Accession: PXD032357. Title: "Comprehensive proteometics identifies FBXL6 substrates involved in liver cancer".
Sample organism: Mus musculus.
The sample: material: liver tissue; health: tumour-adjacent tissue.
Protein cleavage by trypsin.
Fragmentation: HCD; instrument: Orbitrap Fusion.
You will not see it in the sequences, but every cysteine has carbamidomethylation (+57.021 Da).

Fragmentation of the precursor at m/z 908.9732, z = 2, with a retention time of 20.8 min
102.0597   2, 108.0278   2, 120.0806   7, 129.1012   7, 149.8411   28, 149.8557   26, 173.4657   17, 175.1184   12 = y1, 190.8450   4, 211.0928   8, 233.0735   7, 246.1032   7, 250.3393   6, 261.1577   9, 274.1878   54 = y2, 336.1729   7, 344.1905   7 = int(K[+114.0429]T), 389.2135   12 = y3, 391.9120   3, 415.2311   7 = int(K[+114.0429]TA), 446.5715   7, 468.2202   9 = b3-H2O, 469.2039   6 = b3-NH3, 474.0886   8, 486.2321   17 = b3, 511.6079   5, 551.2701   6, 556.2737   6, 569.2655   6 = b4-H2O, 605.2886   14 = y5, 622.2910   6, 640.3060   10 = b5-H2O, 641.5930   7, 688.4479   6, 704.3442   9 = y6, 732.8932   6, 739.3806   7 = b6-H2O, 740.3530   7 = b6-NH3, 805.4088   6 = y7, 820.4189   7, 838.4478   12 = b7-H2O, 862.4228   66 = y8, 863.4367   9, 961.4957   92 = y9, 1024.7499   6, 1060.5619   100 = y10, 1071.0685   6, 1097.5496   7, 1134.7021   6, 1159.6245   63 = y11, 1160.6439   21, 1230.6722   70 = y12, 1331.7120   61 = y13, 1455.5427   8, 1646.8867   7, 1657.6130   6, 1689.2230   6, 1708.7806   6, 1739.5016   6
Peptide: ENK[+114.0429]TAVVVGTVTDDVR (prob. 99%)
PTMs: a diglycine remnant of ubiquitin on K3
Molecular formula: C75H129N23O29
Monoisotopic mass: 1815.9327 Da
Error: -0.4 ppm
Matched intensity: 68%
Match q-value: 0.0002
Protein: Large ribosomal subunit protein eL18 (Rpl18, P35980)
Protein's organism: Mus musculus
Order not shown by the fragments: E1-K3, T12-D13